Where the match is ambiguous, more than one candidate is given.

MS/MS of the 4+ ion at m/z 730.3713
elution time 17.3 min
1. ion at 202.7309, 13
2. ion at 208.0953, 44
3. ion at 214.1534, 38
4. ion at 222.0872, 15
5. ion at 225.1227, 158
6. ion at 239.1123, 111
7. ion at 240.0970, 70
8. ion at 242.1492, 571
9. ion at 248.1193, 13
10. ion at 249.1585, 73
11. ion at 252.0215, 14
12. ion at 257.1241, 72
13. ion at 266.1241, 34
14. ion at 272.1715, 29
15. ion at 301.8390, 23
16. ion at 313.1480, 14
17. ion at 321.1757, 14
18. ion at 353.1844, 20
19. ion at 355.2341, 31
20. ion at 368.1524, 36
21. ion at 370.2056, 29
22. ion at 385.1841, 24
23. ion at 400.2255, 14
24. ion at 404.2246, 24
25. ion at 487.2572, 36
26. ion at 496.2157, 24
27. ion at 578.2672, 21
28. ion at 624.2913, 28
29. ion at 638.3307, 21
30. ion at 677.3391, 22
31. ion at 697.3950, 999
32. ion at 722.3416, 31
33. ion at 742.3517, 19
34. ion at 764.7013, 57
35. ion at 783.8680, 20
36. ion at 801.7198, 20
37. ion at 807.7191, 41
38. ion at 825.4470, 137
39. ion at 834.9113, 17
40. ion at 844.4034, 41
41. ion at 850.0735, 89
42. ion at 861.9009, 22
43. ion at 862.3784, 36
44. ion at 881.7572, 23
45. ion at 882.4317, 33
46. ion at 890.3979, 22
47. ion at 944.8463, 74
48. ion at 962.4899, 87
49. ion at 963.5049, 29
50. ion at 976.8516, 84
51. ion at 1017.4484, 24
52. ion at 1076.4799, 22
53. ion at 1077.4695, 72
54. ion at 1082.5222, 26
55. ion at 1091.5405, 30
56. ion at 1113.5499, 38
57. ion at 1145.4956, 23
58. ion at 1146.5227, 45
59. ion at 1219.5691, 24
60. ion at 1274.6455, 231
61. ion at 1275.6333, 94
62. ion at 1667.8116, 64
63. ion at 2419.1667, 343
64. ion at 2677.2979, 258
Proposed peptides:
- LQLQQQQQQQHQQPSQHQPLSQPR (0.90)
Chemical formula: C122H196N44O40; Theoretical neutral mass: 2917.4655 Da; Mass error: -3.2 ppm; Share of listed intensity explained: 66%; Species: Sordaria macrospora; Neutral mass: 2917.456 Da; Residues whose order the peaks leave open: L1-Q2, H11-Q13, P14-H17, P19-L20, P23-R24
Ions assigned:
1. ion at 202.7309, 13 "?"
2. ion at 208.0953, 44 "?"
3. ion at 214.1534, 38 "a2"
4. ion at 222.0872, 15 "?"
5. ion at 225.1227, 158 "b2-NH3"
6. ion at 239.1123, 111 "?"
7. ion at 240.0970, 70 "?"
8. ion at 242.1492, 571 "b2"
9. ion at 248.1193, 13 "?"
10. ion at 249.1585, 73 "?"
11. ion at 252.0215, 14 "?"
12. ion at 257.1241, 72 "int(QQ)"
13. ion at 266.1241, 34 "int(QH)"
14. ion at 272.1715, 29 "y2"
15. ion at 301.8390, 23 "?"
16. ion at 313.1480, 14 "int(QPS)"
17. ion at 321.1757, 14 "?"
18. ion at 353.1844, 20 "?"
19. ion at 355.2341, 31 "b3"
20. ion at 368.1524, 36 "?"
21. ion at 370.2056, 29 "int(QLQ)"
22. ion at 385.1841, 24 "?"
23. ion at 400.2255, 14 "y3"
24. ion at 404.2246, 24 "y7-H2O²⁺"
25. ion at 487.2572, 36 "y4"
26. ion at 496.2157, 24 "?"
27. ion at 578.2672, 21 "?"
28. ion at 624.2913, 28 "?"
29. ion at 638.3307, 21 "?"
30. ion at 677.3391, 22 "?"
31. ion at 697.3950, 999 "y6"
32. ion at 722.3416, 31 "?"
33. ion at 742.3517, 19 "?"
34. ion at 764.7013, 57 "?"
35. ion at 783.8680, 20 "?"
36. ion at 801.7198, 20 "?"
37. ion at 807.7191, 41 "?"
38. ion at 825.4470, 137 "y7"
39. ion at 834.9113, 17 "?"
40. ion at 844.4034, 41 "?"
41. ion at 850.0735, 89 "?"
42. ion at 861.9009, 22 "?"
43. ion at 862.3784, 36 "?"
44. ion at 881.7572, 23 "?"
45. ion at 882.4317, 33 "?"
46. ion at 890.3979, 22 "?"
47. ion at 944.8463, 74 "?"
48. ion at 962.4899, 87 "y16²⁺"
49. ion at 963.5049, 29 "?"
50. ion at 976.8516, 84 "?"
51. ion at 1017.4484, 24 "?"
52. ion at 1076.4799, 22 "?"
53. ion at 1077.4695, 72 "?"
54. ion at 1082.5222, 26 "?"
55. ion at 1091.5405, 30 "?"
56. ion at 1113.5499, 38 "?"
57. ion at 1145.4956, 23 "?"
58. ion at 1146.5227, 45 "?"
59. ion at 1219.5691, 24 "?"
60. ion at 1274.6455, 231 "y11"
61. ion at 1275.6333, 94 "?"
62. ion at 1667.8116, 64 "y14"
63. ion at 2419.1667, 343 "y20-NH3"
64. ion at 2677.2979, 258 "y22"

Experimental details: Source species: Sordaria macrospora. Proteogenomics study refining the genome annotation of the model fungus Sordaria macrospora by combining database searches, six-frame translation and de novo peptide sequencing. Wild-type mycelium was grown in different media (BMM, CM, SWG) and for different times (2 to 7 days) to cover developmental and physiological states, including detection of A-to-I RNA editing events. The sample: strain: R19027 (wild type); genotype: wild type; genome: PRJNA391581; material: mycelium; time: 7 days; medium: BMM liquid medium; method: trypsin digestion, pH 8. Enzyme used for proteolysis: trypsin.